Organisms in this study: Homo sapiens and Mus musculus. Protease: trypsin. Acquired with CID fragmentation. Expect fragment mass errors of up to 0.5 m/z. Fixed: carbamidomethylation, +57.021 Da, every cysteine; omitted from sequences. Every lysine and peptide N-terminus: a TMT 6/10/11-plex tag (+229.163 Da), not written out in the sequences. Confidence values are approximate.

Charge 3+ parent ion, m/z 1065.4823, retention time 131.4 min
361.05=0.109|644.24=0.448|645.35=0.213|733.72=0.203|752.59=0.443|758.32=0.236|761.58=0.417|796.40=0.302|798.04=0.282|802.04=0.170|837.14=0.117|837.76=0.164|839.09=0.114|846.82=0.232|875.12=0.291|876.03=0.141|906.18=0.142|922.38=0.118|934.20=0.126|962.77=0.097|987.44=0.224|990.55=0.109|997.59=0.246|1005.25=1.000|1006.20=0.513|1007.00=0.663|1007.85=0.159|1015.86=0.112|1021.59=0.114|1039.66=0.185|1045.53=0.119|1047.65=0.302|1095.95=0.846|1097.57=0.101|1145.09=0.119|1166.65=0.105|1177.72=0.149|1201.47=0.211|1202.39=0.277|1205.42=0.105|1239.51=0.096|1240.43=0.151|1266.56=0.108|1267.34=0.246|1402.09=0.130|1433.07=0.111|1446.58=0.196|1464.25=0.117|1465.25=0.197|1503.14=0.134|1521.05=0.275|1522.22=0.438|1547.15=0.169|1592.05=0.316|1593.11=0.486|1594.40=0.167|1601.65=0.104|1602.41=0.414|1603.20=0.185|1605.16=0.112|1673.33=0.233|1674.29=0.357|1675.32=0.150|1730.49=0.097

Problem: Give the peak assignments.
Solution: y3 +ADR = 361.05; y5 +PW = 644.24; y6 +N = 758.32; y13^2 = 761.58; y15^2 +VA = 846.82; y16^2 +G = 875.12; y18^2 +MN = 997.59; y20^2 +PV = 1095.95; y21^2 +V = 1145.09; y22^2 +N = 1202.39; y23^2 +E = 1266.56; b7 = 1005.25; b9 +PV = 1201.47; b11 +MN = 1446.58; b13^2 +GV = 802.04; b18^2 = 1015.86; b7-H2O = 987.44; y5 13C = 645.35; b7 13C = 1006.20

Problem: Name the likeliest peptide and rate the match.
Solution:
1. M(+15.99)SAQENVPVMNGVAGPDSEDYNPWADR (confident, 99%)